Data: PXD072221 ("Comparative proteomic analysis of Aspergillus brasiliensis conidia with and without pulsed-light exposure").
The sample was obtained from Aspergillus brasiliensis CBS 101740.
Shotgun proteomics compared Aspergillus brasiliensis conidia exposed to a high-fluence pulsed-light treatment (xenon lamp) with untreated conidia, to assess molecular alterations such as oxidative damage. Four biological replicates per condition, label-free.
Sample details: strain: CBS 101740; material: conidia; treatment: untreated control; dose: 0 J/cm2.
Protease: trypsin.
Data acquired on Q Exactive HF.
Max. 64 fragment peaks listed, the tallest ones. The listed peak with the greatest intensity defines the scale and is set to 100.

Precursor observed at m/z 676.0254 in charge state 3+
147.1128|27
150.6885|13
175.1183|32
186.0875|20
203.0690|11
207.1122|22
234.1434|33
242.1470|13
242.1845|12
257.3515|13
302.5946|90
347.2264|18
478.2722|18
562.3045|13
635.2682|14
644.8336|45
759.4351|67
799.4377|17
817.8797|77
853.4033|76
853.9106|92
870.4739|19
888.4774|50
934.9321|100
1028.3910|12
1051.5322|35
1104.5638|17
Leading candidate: LKQFTATGQYEGQNLLSK
ID confidence: 0.90
Other contenders: none in contention
Calculated mass: 2025.0531 Da | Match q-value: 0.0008 | Protein match: Alpha-mannosidase (ASPBRDRAFT_115517, A0A1L9UVH3) | Protein positions: 33-50
Peak assignments: 147.1128 y(1), 234.1434 y(2), 347.2264 y(3), 759.4351 y(7), 888.4774 y(8), 1051.5322 y(9), 242.1845 b(2), 870.4739 y(8)-H2O